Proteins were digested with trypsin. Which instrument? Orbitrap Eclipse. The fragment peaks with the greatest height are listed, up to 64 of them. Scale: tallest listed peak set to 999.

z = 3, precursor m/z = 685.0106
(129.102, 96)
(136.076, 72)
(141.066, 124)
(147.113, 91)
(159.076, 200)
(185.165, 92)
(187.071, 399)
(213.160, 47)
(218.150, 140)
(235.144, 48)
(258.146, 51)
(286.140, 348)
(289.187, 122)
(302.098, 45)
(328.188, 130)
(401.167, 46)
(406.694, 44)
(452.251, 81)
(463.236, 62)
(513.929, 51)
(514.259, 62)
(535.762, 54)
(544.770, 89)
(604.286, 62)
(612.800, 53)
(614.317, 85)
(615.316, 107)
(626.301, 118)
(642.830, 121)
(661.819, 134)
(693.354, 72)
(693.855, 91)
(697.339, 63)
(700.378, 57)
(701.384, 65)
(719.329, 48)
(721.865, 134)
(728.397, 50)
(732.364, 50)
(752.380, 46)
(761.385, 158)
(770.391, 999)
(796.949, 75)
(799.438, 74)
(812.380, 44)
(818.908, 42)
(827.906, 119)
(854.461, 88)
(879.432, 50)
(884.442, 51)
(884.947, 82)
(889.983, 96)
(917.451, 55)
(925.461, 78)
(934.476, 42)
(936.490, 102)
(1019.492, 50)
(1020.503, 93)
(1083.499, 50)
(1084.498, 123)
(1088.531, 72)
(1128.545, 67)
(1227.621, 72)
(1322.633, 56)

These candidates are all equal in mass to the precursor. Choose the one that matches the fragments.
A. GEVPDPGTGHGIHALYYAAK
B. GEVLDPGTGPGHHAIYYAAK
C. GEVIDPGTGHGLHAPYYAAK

B, sequence GEVLDPGTGPGHHAIYYAAK.

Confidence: high, 99%
Annotation:
770.39 y15^2
187.07 b2
286.14 b3
159.08 a2
761.39 y15-18^2
218.15 y2
721.87 y14^2
328.19 int VLD
289.19 y3
642.83 y12^2
827.91 y16^2
615.32 y5
936.49 y8
129.10 y1-18
185.17 int VL-28
693.86 y13^2 M+1
147.11 y1
614.32 y11^2
884.95 y17^2 M+1
452.25 y4
925.46 y18-17^2
799.44 y7
1227.62 y11
693.35 y13^2
136.08 immonium Y
514.26 b5
884.44 y17^2
258.15 a3
728.40 y6
213.16 int VL
818.91 y16-18^2